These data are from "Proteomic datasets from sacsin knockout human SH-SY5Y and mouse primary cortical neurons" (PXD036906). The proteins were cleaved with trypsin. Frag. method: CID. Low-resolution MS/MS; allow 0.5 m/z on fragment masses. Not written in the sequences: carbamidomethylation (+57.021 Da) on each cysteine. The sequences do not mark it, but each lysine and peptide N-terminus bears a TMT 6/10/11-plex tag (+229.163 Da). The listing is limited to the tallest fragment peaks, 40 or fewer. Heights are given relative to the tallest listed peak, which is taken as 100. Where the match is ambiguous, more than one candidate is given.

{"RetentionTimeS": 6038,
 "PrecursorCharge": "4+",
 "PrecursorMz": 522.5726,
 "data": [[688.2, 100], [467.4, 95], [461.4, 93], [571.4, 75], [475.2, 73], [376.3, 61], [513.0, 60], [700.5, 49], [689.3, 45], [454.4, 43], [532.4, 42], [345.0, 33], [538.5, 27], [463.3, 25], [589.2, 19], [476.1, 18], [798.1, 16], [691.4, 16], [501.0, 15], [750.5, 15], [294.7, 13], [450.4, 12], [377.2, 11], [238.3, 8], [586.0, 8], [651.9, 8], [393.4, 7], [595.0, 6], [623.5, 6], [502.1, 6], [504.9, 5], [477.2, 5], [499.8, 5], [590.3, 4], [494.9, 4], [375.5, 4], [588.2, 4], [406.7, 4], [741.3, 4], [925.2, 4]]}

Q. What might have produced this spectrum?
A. IVFVPGCSVPLTIVK
ID confidence: 99%

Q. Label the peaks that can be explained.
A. {"b_4": 688.2, "y_2": 475.2, "y_1": 376.3, "y_11^2": 700.5, "b_3": 589.2, "y_2 iso1": 476.1, "b_13-H2O^2": 798.1, "b_12^2": 750.5, "y_3^2": 294.7, "y_6^2": 450.4, "y_1 iso1": 377.2, "y_2^2": 238.3, "b_9-H2O^2": 586.0, "y_10^2": 651.9, "b_9^2": 595.0, "y_9^2": 623.5, "y_7^2": 499.8, "b_3 iso1": 590.3, "y_3": 588.2}

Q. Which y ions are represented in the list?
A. y1, y2, y3, y6, y7, y9, y10 and y11.

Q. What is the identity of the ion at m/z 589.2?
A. At m/z 589.2 the ion is b_3, which denotes the first 3 residues (IVF), charge 1+.

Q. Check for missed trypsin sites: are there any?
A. No site was missed.

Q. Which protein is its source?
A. Arginine--tRNA ligase, cytoplasmic (Rars1, Q9D0I9), residues 363 to 377.